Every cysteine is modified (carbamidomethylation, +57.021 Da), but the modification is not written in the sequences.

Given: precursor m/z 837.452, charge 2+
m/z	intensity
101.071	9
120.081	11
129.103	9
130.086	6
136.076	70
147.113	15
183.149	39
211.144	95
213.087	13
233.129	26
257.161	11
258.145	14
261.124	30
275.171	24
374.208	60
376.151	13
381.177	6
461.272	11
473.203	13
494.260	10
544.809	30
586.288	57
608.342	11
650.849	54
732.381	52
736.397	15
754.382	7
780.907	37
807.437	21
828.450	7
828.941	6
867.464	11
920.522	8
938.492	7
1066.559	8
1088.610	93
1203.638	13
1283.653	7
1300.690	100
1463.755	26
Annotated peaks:
| m/z | ion |
|---|---|
| 101.071 | imm Q |
| 120.081 | imm F |
| 129.103 | y1-H2O |
| 130.086 | y1-NH3 |
| 136.076 | imm Y |
| 147.113 | y1 |
| 183.149 | a2 |
| 211.144 | b2 |
| 213.087 | PD internal |
| 233.129 | PY-CO internal |
| 257.161 | y2-H2O |
| 258.145 | y2-NH3 |
| 261.124 | PY internal |
| 275.171 | y2 |
| 374.208 | b3 |
| 376.151 | YPD internal |
| 381.177 | PDPA internal |
| 461.272 | y4 |
| 473.203 | PYPD internal |
| 494.260 | PDPAI internal |
| 544.809 | y10++ |
| 586.288 | b5 |
| 608.342 | y5 |
| 650.849 | y12++ |
| 732.381 | y13++ |
| 736.397 | y6 |
| 754.382 | b7 |
| 780.907 | y14++ |
| 807.437 | y7 |
| 828.450 | precursor-H2O++ |
| 828.941 | precursor-NH3++ |
| 867.464 | b8 |
| 920.522 | y8 |
| 938.492 | b9 |
| 1066.559 | b10 |
| 1088.610 | y10 |
| 1203.638 | y11 |
| 1300.690 | y12 |
| 1463.755 | y13 |
Proposed peptide: LPYPDPAIAQFSVQK [almost certain]
Mods: none
Elemental formula: C79H120N18O22
Monoisotopic mass: 1672.8825 Da
Explained intensity: 99%
Backbone bonds with an ion: 12 of 14
From protein: Heat shock 70 kDa protein 4 (HSPA4, P34932)
Residues: 452-466
Order not fixed by the main ion series: P6-A7, S12-V13

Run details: Organism of origin: Homo sapiens. Fragmentation method: HCD.